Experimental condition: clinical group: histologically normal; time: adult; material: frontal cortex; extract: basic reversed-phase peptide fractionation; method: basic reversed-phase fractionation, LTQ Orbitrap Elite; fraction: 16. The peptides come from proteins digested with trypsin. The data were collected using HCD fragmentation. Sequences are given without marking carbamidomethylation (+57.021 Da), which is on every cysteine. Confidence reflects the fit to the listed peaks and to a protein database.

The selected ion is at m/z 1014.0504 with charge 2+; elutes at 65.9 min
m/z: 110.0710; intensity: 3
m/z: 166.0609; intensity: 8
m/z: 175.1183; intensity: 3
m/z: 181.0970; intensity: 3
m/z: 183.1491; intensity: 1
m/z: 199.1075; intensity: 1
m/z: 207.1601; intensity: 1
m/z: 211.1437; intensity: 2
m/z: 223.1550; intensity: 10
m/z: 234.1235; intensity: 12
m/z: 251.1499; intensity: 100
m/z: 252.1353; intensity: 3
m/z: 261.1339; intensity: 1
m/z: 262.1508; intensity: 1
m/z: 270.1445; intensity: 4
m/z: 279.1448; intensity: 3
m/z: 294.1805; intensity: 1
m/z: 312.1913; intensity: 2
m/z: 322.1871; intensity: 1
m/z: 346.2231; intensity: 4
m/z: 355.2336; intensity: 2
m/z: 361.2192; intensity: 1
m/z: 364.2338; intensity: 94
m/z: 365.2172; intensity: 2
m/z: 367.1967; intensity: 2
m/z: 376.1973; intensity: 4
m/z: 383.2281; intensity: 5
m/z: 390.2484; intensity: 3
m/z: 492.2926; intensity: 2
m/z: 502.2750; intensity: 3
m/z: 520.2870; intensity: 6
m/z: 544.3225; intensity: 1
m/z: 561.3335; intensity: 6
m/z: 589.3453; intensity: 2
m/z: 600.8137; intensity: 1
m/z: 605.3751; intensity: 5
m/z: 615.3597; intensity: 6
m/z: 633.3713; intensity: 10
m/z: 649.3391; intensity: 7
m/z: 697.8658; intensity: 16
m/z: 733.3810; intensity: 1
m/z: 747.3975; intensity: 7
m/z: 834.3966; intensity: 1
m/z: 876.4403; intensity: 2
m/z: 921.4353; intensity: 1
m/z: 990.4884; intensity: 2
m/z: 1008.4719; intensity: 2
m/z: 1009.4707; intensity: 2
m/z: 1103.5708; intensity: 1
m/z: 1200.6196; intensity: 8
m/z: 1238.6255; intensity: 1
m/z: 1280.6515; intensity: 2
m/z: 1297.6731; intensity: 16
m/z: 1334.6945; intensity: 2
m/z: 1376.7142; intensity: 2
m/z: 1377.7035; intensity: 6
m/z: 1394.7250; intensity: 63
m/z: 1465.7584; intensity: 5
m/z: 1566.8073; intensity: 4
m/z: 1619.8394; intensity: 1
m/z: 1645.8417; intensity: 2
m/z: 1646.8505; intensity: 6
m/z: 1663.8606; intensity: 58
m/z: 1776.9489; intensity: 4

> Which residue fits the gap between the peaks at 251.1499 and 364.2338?
It works out to 113.0839, which fits leucine or isoleucine (L/I) (residue mass 113.0841).

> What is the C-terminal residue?
Arginine [R].

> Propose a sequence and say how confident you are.
LHLPTAPPPLNEGESLVSR
Assignment confidence: 0.99

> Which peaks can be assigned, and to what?
* 110.07 = H immonium
* 175.12 = y1
* 181.10 = PT-H2O internal
* 183.15 = LP-CO internal
* 199.11 = PT internal
* 211.14 = LP internal
* 223.16 = a2
* 251.15 = b2
* 252.14 = PTA-H2O internal
* 262.15 = y2
* 270.14 = PTA internal
* 294.18 = LPT-H2O internal
* 312.19 = LPT internal
* 346.22 = b3-H2O
* 361.22 = y3
* 364.23 = b3
* 367.20 = PTAP internal
* 383.23 = LPTA internal
* 544.32 = b5-H2O
* 561.33 = y5
* 600.81 = y11++
* 605.38 = a6
* 615.36 = b6-H2O
* 633.37 = b6
* 649.34 = y12++
* 697.87 = y13++
* 733.38 = y14++
* 747.40 = y7
* 876.44 = y8
* 990.49 = y9
* 1103.57 = y10
* 1200.62 = y11
* 1280.65 = y12-NH3
* 1297.67 = y12
* 1376.71 = y13-H2O
* 1377.70 = y13-NH3
* 1394.73 = y13
* 1465.76 = y14
* 1566.81 = y15
* 1645.84 = y16-H2O
* 1663.86 = y16
* 1776.95 = y17

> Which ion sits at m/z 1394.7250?
That peak, m/z 1394.7250, is y13: the last 13 residues (PPPLNEGESLVSR), charge 1+.

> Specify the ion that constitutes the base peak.
m/z 251.1499 is labelled b2, which refers to the first 2 residues (LH), charge 1+.